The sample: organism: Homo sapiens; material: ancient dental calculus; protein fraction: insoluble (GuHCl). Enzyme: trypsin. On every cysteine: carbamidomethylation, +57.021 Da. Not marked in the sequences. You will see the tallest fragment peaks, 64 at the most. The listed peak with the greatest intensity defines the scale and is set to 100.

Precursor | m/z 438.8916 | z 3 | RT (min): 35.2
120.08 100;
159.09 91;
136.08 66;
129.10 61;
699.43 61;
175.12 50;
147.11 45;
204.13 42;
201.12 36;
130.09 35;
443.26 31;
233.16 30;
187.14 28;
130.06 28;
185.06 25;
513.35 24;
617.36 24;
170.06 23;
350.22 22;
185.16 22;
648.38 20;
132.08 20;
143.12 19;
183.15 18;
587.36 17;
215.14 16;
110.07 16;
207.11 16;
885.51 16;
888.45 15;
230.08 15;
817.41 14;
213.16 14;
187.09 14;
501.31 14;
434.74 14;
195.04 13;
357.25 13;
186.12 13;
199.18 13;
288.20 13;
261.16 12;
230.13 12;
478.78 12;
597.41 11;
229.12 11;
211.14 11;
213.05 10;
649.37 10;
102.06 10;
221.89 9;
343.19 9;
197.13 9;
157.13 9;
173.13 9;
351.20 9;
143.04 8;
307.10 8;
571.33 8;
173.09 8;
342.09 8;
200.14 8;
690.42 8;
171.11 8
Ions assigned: 147.11 y1 | 357.25 y3 | 513.35 y4 | 699.43 y5 | 350.22 y5++ | 885.51 y6 | 443.26 y6++ | 478.78 y7++ | 230.08 b2 | 129.10 y1-H2O | 130.09 y1-NH3 | 434.74 y6-NH3++ | 213.05 b2-NH3 | 342.09 b3-NH3 | 102.06 Imm-E | 159.09 Imm-W
Suggested sequence: DNEAWWRPLK 99%
Modified residues: none
Calculated mass: 1313.6517 Da
Precursor mass error: +1.0 ppm
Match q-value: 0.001
Order not fixed by the main ion series: D1-N2, P8-L9